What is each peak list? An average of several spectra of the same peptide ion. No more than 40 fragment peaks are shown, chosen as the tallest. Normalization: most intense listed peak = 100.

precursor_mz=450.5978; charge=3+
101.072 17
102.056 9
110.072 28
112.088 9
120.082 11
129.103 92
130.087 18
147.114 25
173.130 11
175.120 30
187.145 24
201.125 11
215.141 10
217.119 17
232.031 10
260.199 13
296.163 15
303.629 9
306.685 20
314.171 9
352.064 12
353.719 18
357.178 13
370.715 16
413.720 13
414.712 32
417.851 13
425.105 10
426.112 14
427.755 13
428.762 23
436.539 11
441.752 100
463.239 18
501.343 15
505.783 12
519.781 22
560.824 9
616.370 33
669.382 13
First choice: TKKYNVDIQIK (0.90)
Share of listed intensity explained: 28%; Backbone bonds with an ion: 5 of 10; Protein match: Inhibitor of g-type lysozyme (pliG, P76002); Residues: 123-133; Species: Escherichia coli; Residues whose order the peaks leave open: T1-K2, K3-V6, I8-Q9
Explained peaks:
101.072  imm(Q)
129.103  y1-H2O
130.087  y1-NH3
147.114  y1
260.199  y2
501.343  y4
560.824  y9^2
616.370  y5

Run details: The sample is from Escherichia coli. Fragmentation by HCD.